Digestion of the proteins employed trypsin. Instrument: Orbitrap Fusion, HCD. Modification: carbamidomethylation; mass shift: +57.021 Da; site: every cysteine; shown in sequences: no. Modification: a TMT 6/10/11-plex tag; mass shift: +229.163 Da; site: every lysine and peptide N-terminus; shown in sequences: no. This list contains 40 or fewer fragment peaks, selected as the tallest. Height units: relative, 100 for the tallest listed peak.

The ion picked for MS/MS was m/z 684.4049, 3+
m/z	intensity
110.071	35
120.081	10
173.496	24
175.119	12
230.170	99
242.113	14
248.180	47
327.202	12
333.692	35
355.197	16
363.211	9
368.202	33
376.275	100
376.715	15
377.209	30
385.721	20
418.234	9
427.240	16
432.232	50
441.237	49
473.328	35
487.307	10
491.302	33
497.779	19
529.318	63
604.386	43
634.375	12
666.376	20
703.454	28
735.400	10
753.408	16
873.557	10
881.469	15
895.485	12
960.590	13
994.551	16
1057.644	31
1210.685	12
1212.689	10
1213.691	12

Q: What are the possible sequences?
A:
  ALDHSQLPSGLVIDK	99%

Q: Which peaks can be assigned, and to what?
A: 110.071 is Imm-H, 230.170 is tag ion, 242.113 is internal-PSG, 333.692 is b4 2+, 355.197 is internal-LPSG, 368.202 is b5-H2O 2+, 376.275 is y1, 377.209 is b5 2+, 432.232 is b6-H2O 2+, 441.237 is b6 2+, 491.302 is y2, 497.779 is b7 2+, 529.318 is b3, 604.386 is y3, 666.376 is b4, 703.454 is y4, 735.400 is b5-H2O, 753.408 is b5, 873.557 is y6, 881.469 is b6, 960.590 is y7, 994.551 is b7, 1057.644 is y8

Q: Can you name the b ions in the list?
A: b3, b4, b5, b6 and b7.